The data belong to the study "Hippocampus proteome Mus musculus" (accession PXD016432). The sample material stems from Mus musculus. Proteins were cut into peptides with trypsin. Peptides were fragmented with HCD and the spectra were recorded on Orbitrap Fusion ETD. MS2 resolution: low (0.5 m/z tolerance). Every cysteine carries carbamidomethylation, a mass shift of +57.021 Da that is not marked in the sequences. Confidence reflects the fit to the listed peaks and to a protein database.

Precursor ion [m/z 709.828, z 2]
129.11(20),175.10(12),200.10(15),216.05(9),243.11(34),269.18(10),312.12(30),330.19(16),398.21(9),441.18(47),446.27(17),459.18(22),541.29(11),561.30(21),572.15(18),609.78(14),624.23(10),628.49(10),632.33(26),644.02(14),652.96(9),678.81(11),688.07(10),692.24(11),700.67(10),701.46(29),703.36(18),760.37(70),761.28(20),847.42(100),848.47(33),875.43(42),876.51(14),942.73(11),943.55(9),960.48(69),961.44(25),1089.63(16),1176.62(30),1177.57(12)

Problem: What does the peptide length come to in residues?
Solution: It contains 14 residues.

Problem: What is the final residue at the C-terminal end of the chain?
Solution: R (arginine).

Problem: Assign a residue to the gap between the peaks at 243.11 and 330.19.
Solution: The match is serine (S): gap 87.08, residue mass 87.03.

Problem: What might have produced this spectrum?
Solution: [Carbamyl]-AQSELSGAADEAAR [90%]

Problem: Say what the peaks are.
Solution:
y1	175.10
b2	243.11
b3-H2O	312.12
b3	330.19
b4-H2O	441.18
y4	446.27
b4	459.18
y5	561.30
b5	572.15
y6	632.33
y13-H2O^2+	644.02
y13^2+	652.96
parent-H2O^2+	700.67
y7	703.36
y8	760.37
y8 M+1	761.28
y9	847.42
y9 M+1	848.47
y10	960.48
y10 M+1	961.44
y11	1089.63
y12	1176.62
y12 M+1	1177.57

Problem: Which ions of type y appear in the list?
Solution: y1, y4, y5, y6, y7, y8, y9, y10, y11, y12 and y13.

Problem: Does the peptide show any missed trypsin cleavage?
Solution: Count: 0.

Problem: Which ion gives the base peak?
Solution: m/z: 847.42 | Ion: y9 | Description: the last 9 residues (SGAADEAAR), charge 1+

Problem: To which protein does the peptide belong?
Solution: ATP synthase F(1) complex subunit delta, mitochondrial (Atp5f1d, Q9D3D9), residues 137 to 150.